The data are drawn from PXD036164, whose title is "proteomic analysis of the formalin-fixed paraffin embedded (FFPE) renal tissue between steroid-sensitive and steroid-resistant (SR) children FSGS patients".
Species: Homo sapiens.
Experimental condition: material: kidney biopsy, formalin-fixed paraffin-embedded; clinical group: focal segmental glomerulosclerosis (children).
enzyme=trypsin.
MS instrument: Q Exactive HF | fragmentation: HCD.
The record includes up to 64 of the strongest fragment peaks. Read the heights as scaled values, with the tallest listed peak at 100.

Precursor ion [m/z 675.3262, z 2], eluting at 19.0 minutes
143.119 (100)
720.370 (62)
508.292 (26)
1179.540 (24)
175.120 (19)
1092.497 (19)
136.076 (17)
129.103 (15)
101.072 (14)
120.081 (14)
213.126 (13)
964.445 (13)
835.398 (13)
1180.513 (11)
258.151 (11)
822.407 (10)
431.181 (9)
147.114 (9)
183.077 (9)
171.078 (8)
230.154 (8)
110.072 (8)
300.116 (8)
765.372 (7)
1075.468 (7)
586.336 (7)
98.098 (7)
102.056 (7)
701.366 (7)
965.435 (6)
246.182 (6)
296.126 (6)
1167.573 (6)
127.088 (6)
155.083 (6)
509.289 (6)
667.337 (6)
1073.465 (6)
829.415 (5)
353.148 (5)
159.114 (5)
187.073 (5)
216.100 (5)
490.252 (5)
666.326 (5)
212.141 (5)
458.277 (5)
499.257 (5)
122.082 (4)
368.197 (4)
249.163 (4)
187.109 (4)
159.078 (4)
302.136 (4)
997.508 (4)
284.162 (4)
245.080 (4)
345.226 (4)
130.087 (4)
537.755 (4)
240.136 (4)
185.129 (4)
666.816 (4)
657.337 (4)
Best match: [Carbamidomethyl]-LSQEDPDYGIR
How sure: probable, 85%
Calculated monoisotopic mass: 1348.6259 Da; Bond coverage: 8 of 10; Protein's organism: Homo sapiens; Residues whose order the peaks leave open: P6-D7, G9-I10
Assignments: {"143.119": "a1", "720.370": "y6", "508.292": "y4", "1179.540": "y10", "175.120": "y1", "1092.497": "y9", "136.076": "immonium Y", "101.072": "immonium Q", "964.445": "y8", "835.398": "y7", "230.154": "a2", "1075.468": "y9-NH3", "102.056": "immonium E", "216.100": "SQ internal", "666.326": "parent-H2O²⁺", "368.197": "b3-H2O", "245.080": "ED internal", "345.226": "y3", "537.755": "y9-H2O²⁺", "240.136": "b2-H2O", "666.816": "parent-NH3²⁺"}